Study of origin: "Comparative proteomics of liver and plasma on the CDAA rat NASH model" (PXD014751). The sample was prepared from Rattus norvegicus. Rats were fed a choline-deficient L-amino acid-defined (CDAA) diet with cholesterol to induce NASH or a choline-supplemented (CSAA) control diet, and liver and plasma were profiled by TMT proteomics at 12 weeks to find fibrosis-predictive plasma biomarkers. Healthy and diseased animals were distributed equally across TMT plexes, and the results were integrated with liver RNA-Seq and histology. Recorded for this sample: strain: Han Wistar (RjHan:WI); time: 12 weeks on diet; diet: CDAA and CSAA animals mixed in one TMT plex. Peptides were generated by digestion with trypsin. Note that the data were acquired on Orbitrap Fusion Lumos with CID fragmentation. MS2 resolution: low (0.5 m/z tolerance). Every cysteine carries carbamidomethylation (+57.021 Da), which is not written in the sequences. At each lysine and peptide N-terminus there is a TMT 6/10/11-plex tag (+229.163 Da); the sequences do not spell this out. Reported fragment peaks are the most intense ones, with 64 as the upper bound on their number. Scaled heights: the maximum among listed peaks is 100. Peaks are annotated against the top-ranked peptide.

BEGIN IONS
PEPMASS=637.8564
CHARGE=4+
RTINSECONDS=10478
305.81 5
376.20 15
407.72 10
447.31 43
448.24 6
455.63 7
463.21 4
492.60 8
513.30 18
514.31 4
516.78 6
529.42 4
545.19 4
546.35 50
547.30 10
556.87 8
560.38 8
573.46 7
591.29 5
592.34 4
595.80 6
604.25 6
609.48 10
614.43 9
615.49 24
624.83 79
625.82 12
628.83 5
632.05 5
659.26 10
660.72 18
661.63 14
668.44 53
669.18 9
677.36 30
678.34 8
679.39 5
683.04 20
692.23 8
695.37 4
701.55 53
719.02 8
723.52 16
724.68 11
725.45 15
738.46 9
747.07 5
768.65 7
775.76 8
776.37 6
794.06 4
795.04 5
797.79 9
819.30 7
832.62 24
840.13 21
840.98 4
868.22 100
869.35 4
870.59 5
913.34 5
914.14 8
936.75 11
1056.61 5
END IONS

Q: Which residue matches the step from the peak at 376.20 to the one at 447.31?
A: The separation is 71.11, consistent with alanine (A) at residue mass 71.04.

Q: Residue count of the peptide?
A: 19 residues in total.

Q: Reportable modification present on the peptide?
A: Modifications to report: none.

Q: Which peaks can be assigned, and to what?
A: 376.20 (y1) | 407.72 (y5²⁺) | 447.31 (y2) | 448.24 (y2 13C) | 513.30 (b3) | 514.31 (b3 13C) | 546.35 (y3) | 547.30 (y3 13C) | 556.87 (y8²⁺) | 560.38 (y13³⁺) | 609.48 (y14³⁺) | 614.43 (y9²⁺) | 624.83 (b15³⁺) | 668.44 (b16³⁺) | 677.36 (y4) | 678.34 (y4 13C) | 683.04 (y10²⁺) | 701.55 (b17³⁺) | 719.02 (b11²⁺) | 723.52 (b5) | 747.07 (y11²⁺) | 832.62 (b13²⁺) | 840.13 (y13²⁺) | 868.22 (b14²⁺) | 870.59 (b6) | 913.34 (y14²⁺) | 936.75 (b15²⁺) | 1056.61 (b8)

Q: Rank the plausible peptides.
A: IGIPLFGEQHDNIAHMVAK
Reliability: 99%
Other contenders: none close

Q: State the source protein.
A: UDP-glucuronosyltransferase (Ugt2b35, F7FMW8), residues 392 to 410.

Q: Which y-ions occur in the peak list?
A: y1, y2, y3, y4, y5, y8, y9, y10, y11, y13 and y14.